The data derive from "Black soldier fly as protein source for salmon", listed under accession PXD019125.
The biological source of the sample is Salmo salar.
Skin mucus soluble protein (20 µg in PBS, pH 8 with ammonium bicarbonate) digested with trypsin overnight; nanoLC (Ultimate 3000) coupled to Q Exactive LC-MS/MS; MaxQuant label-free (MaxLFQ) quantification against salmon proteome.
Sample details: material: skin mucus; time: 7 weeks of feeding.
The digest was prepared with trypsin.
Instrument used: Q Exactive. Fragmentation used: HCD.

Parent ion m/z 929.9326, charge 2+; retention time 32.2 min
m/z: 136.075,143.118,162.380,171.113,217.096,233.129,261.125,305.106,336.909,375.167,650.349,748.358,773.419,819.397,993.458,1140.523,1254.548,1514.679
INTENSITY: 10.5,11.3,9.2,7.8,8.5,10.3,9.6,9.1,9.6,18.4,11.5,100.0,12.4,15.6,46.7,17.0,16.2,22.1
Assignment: GISSPYNFSSAPGSTSGSR (highly likely)
Elemental formula: C78H119N23O30
Calculated mass: 1857.8493 Da
Share of listed intensity explained: 83%
Protein's organism: Salmo salar
Precursor neutral mass: 1857.851 Da
Order not fixed by the main ion series: G1-I2, P5-Y6, P12-R19
Peak assignments:
136.08,immonium Y
143.12,a2
171.11,b2
233.13,internal-PY-CO
261.13,internal-PY
375.17,internal-PYN
748.36,y8
819.40,y9
993.46,y11
1140.52,y12
1254.55,y13
1514.68,y15